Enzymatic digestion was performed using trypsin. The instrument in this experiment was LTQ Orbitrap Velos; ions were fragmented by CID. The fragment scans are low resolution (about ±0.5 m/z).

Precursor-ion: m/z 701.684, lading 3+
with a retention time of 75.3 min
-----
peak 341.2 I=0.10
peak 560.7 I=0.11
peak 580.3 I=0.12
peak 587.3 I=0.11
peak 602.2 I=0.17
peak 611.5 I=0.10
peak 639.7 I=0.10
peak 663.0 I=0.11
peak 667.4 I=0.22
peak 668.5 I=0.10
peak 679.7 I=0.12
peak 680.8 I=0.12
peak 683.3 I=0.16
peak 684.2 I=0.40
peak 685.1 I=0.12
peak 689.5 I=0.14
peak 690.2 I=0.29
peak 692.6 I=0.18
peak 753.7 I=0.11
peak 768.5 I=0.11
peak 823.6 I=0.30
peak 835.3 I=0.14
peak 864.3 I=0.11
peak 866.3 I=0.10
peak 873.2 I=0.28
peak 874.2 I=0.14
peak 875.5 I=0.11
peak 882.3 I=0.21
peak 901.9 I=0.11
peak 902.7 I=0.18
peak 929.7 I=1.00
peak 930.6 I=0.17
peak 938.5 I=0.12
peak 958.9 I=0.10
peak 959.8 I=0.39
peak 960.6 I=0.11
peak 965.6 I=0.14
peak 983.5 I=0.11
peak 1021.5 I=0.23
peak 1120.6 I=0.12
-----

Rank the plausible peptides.
VQLVGDDFFVTNTSYLER
Estimated confidence: almost certain
Other contenders: -

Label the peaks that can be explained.
- 341.2: b3
- 560.7: b10^2
- 580.3: y4
- 611.5: b11^2
- 667.4: y5
- 768.5: y6
- 882.3: y7 or y15^2
- 929.7: y16-H2O^2
- 938.5: y16^2
- 983.5: y8
- 1021.5: b9
- 1120.6: b10

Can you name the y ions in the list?
y4, y5, y6, y8 and y16.

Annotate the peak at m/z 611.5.
m/z 611.5 is b11^2: the first 11 residues (VQLVGDDFFVT), charge 2+.

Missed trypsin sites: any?
The peptide contains none.

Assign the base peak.
The peak at m/z 929.7 is the ion y16-H2O^2, which here means the last 16 residues (LVGDDFFVTNTSYLER), charge 2+ after loss of water.